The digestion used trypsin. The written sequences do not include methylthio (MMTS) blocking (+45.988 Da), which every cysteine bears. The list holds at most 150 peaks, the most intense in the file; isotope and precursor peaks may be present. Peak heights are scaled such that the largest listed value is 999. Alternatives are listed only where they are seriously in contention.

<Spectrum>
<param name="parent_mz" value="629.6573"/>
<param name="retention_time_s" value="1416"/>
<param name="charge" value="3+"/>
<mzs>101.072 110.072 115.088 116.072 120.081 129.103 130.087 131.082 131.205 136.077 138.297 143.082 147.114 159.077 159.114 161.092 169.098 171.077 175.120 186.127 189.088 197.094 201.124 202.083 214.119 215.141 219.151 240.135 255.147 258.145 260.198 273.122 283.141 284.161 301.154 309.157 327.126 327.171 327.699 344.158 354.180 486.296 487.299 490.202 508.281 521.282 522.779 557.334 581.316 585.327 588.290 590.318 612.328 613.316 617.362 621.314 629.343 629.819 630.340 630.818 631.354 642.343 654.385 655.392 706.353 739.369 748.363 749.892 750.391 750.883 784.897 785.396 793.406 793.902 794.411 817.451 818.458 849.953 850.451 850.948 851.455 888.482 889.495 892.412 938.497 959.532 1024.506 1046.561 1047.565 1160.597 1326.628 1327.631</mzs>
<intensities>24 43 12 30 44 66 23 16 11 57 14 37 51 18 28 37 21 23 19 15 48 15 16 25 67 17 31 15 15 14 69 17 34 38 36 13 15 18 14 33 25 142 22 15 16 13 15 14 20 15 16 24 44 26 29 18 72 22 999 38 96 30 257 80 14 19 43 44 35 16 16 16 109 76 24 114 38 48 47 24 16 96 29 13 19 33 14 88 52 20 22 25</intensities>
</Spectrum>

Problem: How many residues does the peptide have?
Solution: The peptide is 17 residues long.

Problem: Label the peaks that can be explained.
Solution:
ion	m/z
immonium Q	101.07
y1-H2O+	129.10
y1-NH3+	130.09
y1+	147.11
a2+	161.09
b2-H2O+	171.08
b2+	189.09
y2+	260.20
b3-H2O+	284.16
y10++	585.33
y11++	642.34
b14-NH3++	748.36
y13++	749.89
y13++ 13C	750.39
y14-NH3++	784.90
y14-NH3++ 13C	785.40
y14++	793.41
y14++ 13C	793.90
y15++	849.95
y15++ 13C	850.45
y15++ 13C2	850.95
y15++ 13C3	851.46

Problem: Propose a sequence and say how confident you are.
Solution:
* STLSSQNGNRPQLEDIK [99%]

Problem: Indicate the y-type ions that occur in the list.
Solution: y1, y2, y10, y11, y13, y14 and y15.